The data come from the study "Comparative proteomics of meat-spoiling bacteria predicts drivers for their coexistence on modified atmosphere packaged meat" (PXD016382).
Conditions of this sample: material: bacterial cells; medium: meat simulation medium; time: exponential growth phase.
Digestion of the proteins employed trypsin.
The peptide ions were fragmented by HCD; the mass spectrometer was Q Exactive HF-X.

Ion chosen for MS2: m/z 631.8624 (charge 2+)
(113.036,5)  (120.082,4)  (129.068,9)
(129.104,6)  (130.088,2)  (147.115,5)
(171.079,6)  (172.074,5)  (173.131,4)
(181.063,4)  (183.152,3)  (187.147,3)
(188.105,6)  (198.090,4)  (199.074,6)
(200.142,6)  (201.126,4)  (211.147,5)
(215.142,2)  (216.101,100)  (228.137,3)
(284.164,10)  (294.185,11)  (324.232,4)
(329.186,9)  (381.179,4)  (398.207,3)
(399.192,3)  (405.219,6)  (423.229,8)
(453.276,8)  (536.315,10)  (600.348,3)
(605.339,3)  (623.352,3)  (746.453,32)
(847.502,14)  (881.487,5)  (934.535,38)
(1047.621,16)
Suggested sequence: TNISTPIIEFK
Conf.: 99%
PTMs: none
Formula: C58H95N13O18
Mass error: +14.6 ppm
Matched intensity: 85%
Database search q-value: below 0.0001
Observed mass: 1261.710 Da
Residues the ladder does not order: T1-N2, P6-I7
Ions assigned: [(120.082, "immonium F"), (129.104, "y1-H2O"), (130.088, "y1-NH3"), (147.115, "y1"), (173.131, "int IS-CO"), (183.152, "int PI-CO"), (188.105, "a2"), (198.090, "b2-H2O"), (199.074, "b2-NH3"), (200.142, "int NI-CO"), (201.126, "int IS"), (211.147, "int PI"), (216.101, "b2"), (228.137, "int NI"), (294.185, "y2"), (324.232, "int PII"), (329.186, "b3"), (398.207, "b4-H2O"), (399.192, "b4-NH3"), (405.219, "y3-H2O"), (423.229, "y3"), (453.276, "int PIIE"), (536.315, "y4"), (600.348, "int PIIEF"), (623.352, "parent-NH3 2+"), (746.453, "y6"), (847.502, "y7"), (934.535, "y8"), (1047.621, "y9")]